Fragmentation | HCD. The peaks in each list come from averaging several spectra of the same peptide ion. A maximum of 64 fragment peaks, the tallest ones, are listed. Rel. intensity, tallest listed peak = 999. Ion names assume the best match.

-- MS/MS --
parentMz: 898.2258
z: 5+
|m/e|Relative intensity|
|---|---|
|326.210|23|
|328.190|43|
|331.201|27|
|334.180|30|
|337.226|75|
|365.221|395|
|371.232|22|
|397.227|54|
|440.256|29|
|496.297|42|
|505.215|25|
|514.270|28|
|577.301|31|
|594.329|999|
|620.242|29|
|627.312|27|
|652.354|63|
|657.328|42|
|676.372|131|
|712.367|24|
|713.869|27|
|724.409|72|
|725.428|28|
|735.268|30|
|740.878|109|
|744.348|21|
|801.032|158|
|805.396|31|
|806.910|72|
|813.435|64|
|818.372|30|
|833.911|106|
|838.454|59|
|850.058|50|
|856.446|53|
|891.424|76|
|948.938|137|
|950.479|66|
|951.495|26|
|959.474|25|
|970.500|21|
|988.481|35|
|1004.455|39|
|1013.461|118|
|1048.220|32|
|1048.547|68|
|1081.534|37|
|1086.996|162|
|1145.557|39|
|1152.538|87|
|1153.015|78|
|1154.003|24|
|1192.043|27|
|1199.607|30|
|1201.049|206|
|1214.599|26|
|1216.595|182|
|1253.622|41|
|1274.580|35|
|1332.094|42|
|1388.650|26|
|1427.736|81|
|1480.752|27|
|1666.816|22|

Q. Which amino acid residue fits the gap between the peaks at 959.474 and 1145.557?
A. The separation is 186.083, consistent with tryptophan (W) at residue mass 186.079.

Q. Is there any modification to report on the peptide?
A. No, none to report.

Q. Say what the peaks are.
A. 328.190 -> int. VID | 331.201 -> y3 | 397.227 -> int. PLW | 496.297 -> int. PLWV | 505.215 -> int. PMFE | 514.270 -> int. WVID | 620.242 -> int. PMFED | 627.312 -> y11^2+ | 657.328 -> b12^2+ | 676.372 -> y6 | 712.367 -> y13^2+ | 713.869 -> b13^2+ | 724.409 -> int. PLWVID | 735.268 -> int. PMFEDD | 740.878 -> y14^2+ | 744.348 -> b7 | 801.032 -> y22^3+ | 805.396 -> y15^2+ | 806.910 -> b14^2+ | 813.435 -> y7 | 833.911 -> y16^2+ | 850.058 -> y23^3+ | 856.446 -> b15^2+ | 891.424 -> y17^2+ | 948.938 -> y18^2+ | 959.474 -> b9 | 970.500 -> b17^2+ | 1004.455 -> y19-H2O^2+ | 1013.461 -> y19^2+ | 1081.534 -> y9 | 1086.996 -> y20^2+ | 1145.557 -> b10 | 1192.043 -> y22-H2O^2+ | 1201.049 -> y22^2+ | 1216.595 -> b11 | 1253.622 -> y11 | 1274.580 -> y23^2+ | 1332.094 -> y24^2+ | 1480.752 -> y14 | 1666.816 -> y16

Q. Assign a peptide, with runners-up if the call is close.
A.
1. DLGLTDESKWAPLWVIDFPMFEDDGEGGLTAMHHPFTSPK 99%

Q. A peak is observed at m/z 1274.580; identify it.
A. The ion y23^2+ gives the peak at m/z 1274.580; it corresponds to the last 23 residues (FPMFEDDGEGGLTAMHHPFTSPK), charge 2+.

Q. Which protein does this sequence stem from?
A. Aspartate--tRNA ligase (aspS, P21889), residues 416 to 455.

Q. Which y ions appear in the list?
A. y3, y6, y7, y9, y11, y13, y14, y15, y16, y17, y18, y19, y20, y22, y23 and y24.